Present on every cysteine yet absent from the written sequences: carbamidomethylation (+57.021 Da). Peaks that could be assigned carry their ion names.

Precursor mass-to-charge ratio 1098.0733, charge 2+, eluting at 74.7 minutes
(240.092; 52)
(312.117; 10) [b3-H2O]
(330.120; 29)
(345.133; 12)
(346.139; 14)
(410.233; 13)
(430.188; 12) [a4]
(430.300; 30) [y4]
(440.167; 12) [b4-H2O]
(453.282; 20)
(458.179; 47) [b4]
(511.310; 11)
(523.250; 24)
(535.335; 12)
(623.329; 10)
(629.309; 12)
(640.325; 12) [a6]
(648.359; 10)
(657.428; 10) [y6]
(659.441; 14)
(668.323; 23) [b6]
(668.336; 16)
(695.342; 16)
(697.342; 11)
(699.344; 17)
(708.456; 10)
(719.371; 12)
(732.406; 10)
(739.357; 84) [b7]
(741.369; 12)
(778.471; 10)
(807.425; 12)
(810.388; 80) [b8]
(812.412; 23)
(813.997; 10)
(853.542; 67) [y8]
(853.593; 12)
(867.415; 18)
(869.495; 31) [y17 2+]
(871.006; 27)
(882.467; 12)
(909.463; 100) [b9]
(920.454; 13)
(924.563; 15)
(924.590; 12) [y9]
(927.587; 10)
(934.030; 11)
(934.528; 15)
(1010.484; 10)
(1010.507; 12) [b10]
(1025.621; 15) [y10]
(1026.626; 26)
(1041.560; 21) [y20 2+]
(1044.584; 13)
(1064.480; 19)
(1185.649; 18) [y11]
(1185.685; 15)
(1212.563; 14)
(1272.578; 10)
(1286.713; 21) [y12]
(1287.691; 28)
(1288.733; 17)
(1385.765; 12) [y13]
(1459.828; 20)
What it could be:
#1 (+42.01)-ASEQPLAAVTCTAPVNIAVIK 99%
Elemental formula: C96H163N25O31S
Error: -15.8 ppm
Matched intensity: 48%
Backbone bonds with an ion: 12 of 20
Measured neutral mass: 2194.132 Da

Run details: The protein sample was treated with trypsin for digestion. Measurements were performed with timsTOF Pro as the instrument.